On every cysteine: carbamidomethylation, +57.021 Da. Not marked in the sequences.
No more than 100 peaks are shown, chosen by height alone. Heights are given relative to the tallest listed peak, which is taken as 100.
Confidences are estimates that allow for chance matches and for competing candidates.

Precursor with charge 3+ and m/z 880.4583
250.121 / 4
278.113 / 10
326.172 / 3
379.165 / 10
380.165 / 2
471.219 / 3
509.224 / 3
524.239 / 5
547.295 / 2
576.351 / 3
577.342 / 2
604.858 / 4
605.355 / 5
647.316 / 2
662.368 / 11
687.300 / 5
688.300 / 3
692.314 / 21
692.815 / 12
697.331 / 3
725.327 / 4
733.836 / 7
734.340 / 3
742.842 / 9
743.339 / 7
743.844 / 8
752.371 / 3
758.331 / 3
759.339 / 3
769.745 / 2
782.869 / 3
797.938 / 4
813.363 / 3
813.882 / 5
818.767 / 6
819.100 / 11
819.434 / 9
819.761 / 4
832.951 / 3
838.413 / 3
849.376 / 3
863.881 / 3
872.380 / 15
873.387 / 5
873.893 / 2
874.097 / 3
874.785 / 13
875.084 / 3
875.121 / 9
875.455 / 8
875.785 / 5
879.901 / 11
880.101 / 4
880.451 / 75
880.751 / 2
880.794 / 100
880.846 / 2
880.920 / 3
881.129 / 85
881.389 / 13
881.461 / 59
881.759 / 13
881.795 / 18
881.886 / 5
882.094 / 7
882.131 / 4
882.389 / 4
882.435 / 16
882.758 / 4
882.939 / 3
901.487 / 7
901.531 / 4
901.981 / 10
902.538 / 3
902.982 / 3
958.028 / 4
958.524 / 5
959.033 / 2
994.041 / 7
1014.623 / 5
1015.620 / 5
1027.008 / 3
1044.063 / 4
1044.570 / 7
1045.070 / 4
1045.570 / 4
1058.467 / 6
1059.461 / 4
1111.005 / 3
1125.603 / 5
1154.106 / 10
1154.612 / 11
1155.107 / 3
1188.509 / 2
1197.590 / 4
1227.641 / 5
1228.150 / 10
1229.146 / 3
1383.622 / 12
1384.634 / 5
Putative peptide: GQFGYTALHAAAQN(deam)GHLDVVQTLVK
ID confidence: very likely
Lower-ranked matches: nothing close
Elemental formula: C118H183N33O36
Calculated mass: 2638.3503 Da
Mass error: +1.0 ppm
Matched intensity: 25%
Bond coverage: 13 of 24
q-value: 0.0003
Ions assigned:
- 874.785: parent-NH3³⁺
- 1154.612: y22²⁺ 13C
- 662.368: y12²⁺
- 819.100: y23³⁺ 13C
- 1154.106: y22²⁺
- 901.981: y17²⁺ 13C
- 1228.150: y23²⁺ 13C
- 819.434: y23³⁺ 13C2
- 875.121: parent-NH3³⁺ 13C
- 875.455: parent-NH3³⁺ 13C2
- 1044.570: y20²⁺ 13C
- 901.487: y17²⁺
- 818.767: y23³⁺
- 958.524: y18²⁺ 13C
- 1014.623: y9
- 1227.641: y23²⁺
- 1125.603: y21²⁺
- 605.355: y11²⁺ 13C
- 875.785: parent-NH3³⁺ 13C3
- 1015.620: y9 13C
- 604.858: y11²⁺
- 1045.070: y20²⁺ 13C2
- 1197.590: b23²⁺
- 958.028: y18²⁺
- 1044.063: y20²⁺
- 1045.570: y20²⁺ 13C3
- 819.761: y23³⁺ 13C3
- 901.531: y8
- 725.327: b7
- 576.351: y10²⁺
- 902.538: y8 13C
- 832.951: y16²⁺
- 838.413: b8
- 1155.107: y22²⁺ 13C2
- 697.331: a7
- 813.363: b16²⁺
- 959.033: y18²⁺ 13C2
- 769.745: y22³⁺

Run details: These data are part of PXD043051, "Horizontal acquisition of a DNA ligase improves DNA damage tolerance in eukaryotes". The origin of the sample is Adineta vaga. Recorded for this sample: material: whole animal soluble protein extract. Cleaved with trypsin. Note that the instrument was timsTOF Pro.